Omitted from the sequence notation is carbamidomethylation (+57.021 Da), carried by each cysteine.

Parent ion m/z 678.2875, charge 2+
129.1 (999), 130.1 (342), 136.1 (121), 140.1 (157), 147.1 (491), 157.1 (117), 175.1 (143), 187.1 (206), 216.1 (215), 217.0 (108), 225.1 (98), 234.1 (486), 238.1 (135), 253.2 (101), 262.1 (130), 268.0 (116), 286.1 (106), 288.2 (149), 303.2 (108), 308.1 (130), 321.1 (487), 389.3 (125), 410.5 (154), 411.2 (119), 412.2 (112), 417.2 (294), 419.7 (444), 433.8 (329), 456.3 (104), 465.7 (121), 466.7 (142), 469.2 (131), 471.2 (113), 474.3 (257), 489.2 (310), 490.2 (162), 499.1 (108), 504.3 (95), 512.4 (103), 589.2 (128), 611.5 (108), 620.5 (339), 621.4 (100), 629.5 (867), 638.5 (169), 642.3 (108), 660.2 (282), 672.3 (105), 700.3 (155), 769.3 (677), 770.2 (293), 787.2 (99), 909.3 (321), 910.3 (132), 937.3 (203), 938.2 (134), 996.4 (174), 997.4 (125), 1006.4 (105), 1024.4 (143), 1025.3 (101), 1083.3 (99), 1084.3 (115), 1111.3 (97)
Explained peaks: 129.1 a1, 147.1 y1, 216.1 y2-H2O, 234.1 y2, 288.2 b2, 321.1 y3, 417.2 b3, 433.8 b8-H3PO4²⁺, 469.2 b9-H3PO4²⁺, 471.2 y5-H2O, 474.3 b4, 489.2 y5, 629.5 precursor-H3PO4²⁺, 672.3 a6, 700.3 b6, 769.3 b7-H3PO4, 770.2 b7-H3PO4 isotope, 937.3 b9-H3PO4, 938.2 b9-H3PO4 isotope, 1024.4 b10-H3PO4, 1025.3 b10-H3PO4 isotope
Hits:
  RMEGPES[Phospho]PASSK (98%)
Mods: phosphorylation on S7; Monoisotopic mass: 1354.5588 Da; Intensity explained: 52%; Cleavages seen: 8 of 11; Species: Arabidopsis thaliana

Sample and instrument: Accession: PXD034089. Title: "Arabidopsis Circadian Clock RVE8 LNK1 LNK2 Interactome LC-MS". Sample species: Arabidopsis thaliana. Affinity purification-mass spectrometry was used to find time-of-day-specific protein interactors of the Arabidopsis circadian clock proteins RVE8, LNK1 and LNK2. HFC-tagged baits were purified from 10-day-old seedlings harvested at ZT5 and ZT9 under 12 h light:12 h dark cycles. YFP-COR27 and GFP-COR28 were also purified at ZT9. Sample conditions: material: seedlings; medium: half-strength Murashige and Skoog agar with 1% sucrose; setting: 12 h light:12 h dark, 22 °C; treatment: LNK2-HFC bait; genotype: LNK2-HFC in lnk quadruple mutant; time: ZT9. Which instrument? Orbitrap Fusion Lumos. Fragment m/z values are accurate only to about 0.5.